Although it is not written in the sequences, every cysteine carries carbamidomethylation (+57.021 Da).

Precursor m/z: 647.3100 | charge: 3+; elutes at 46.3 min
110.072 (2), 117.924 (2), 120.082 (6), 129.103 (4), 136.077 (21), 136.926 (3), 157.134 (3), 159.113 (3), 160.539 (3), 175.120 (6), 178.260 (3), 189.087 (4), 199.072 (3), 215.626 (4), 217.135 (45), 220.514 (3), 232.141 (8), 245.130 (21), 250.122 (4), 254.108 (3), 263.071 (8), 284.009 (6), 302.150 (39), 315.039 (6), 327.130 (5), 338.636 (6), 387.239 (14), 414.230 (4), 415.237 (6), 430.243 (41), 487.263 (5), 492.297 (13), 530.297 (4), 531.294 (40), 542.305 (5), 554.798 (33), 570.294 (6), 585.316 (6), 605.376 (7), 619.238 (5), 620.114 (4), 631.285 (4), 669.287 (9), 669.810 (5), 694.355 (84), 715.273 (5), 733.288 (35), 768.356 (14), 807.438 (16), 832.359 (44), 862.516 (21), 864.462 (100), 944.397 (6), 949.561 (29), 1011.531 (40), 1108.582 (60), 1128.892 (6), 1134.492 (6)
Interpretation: M(+15.99)DPSTAGGVPFGLYTPASR
Probability correct: 0.90
Modifications: oxidation on M1
Molecular formula: C85H130N22O28S
Backbone bonds with an ion: 11 of 18
Species: Homo sapiens
Order not shown by the fragments: M1-D2, P3-A6, P16-S18
Fragment matches: imm(F) at 120.082, imm(Y) at 136.077, y1 at 175.120, int ST at 189.087, b2-CH4SO at 199.072, y4^2+ at 215.626, y2-NH3 at 245.130, b2 at 263.071, int PFG at 302.150, int PFGL at 415.237, y4 at 430.243, y5 at 531.294, y10^2+ at 554.798, b6 at 619.238, b8-CH4SO at 669.287, y6 at 694.355, b8-H2O at 715.273, b8 at 733.288, b9-CH4SO at 768.356, y7 at 807.438, b9 at 832.359, y8 at 864.462, y9 at 1011.531, y10 at 1108.582

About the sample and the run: This one is from Homo sapiens. The data were collected using HCD fragmentation.